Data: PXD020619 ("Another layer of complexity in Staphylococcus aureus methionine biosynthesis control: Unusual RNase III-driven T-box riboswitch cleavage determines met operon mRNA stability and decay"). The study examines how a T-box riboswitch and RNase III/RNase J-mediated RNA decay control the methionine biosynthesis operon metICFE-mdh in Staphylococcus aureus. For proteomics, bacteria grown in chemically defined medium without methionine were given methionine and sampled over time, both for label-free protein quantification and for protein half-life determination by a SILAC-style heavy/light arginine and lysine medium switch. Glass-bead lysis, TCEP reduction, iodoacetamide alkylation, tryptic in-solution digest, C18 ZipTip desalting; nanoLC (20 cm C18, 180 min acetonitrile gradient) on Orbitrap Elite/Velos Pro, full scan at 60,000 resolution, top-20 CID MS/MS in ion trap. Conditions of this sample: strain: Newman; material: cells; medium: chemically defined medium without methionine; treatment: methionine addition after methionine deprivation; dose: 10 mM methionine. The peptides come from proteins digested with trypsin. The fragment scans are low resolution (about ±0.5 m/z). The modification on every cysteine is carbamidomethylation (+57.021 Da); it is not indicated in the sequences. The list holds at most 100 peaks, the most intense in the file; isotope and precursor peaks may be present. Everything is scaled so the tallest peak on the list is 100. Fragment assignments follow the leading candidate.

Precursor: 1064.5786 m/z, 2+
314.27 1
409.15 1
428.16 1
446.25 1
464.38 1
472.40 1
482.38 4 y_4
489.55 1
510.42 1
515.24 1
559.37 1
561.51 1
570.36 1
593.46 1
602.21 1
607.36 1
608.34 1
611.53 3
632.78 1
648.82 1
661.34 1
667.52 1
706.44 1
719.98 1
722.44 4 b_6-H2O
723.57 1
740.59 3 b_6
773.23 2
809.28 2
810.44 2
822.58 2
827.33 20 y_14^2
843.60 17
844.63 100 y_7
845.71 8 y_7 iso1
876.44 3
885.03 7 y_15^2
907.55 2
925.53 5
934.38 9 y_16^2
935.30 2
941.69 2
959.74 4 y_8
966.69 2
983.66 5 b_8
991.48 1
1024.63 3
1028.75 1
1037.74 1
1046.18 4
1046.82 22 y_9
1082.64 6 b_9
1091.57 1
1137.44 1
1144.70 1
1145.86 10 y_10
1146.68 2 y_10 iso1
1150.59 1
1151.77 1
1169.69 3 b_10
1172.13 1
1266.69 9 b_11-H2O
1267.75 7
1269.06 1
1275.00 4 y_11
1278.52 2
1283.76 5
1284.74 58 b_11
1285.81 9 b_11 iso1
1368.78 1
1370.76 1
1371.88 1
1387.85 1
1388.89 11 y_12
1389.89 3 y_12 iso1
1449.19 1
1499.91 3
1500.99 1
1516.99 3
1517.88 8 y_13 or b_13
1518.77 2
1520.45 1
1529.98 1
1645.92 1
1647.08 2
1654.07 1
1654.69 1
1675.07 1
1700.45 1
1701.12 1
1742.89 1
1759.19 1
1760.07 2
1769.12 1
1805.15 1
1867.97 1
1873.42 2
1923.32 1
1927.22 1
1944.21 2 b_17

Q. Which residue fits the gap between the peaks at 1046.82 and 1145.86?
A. The residue mass of valine (V) is 99.07, which matches the gap of 99.04.

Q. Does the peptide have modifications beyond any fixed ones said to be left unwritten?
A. Yes, a heavy SILAC label on K5, a heavy SILAC label on K13 and a heavy SILAC label on R18.

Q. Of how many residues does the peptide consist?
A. The peptide has 18 residues.

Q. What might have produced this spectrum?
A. FIVDK(+8)ENEVSDPK(+8)ELIAR(+10), 0.99

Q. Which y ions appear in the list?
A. y4, y7, y8, y9, y10, y11, y12, y14, y15 and y16.

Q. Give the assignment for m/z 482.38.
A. That's y_4 at m/z 482.38, in other words the last 4 residues (LIAR), charge 1+.

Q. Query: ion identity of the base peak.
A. That peak, m/z 844.63, is y_7: the last 7 residues (PKELIAR), charge 1+.